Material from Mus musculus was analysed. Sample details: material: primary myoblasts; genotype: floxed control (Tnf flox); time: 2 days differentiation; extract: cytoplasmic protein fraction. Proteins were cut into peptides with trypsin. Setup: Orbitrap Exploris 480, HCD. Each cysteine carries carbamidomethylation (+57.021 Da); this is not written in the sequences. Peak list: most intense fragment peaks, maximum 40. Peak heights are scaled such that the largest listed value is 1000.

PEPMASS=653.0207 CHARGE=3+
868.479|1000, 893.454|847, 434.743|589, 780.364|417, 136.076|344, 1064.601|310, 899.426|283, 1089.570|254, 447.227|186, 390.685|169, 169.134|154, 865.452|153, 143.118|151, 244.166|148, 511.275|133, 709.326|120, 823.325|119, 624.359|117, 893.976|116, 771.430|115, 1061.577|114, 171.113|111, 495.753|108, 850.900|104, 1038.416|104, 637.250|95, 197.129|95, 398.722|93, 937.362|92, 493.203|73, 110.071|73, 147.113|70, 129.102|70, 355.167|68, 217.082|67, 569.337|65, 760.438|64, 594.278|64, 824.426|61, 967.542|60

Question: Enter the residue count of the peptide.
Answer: 17 amino acid residues.

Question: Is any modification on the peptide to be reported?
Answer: No reportable modification.

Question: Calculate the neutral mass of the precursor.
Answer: 1956.040 Da, where the mass equals 3 times (m/z − 1.00728).

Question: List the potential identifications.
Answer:
  RPPDNEALPVPFLHAQR, very high, 99%

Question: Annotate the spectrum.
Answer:
  110.07 immonium H
  169.13 internal-PV-CO
  197.13 internal-PV
  355.17 b_6++
  390.69 b_7++
  434.74 y_7++
  447.23 b_8++
  495.75 b_9++
  511.28 y_4+
  624.36 y_5+
  709.33 b_6+
  771.43 y_6+
  780.36 b_7+
  865.45 a_8+
  868.48 y_7+
  893.45 b_8+
  967.54 y_8+
  1061.58 a_10+
  1064.60 y_9+
  1089.57 b_10+

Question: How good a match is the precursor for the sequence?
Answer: The deviation from the calculated m/z of 653.0183 is +3.7 ppm.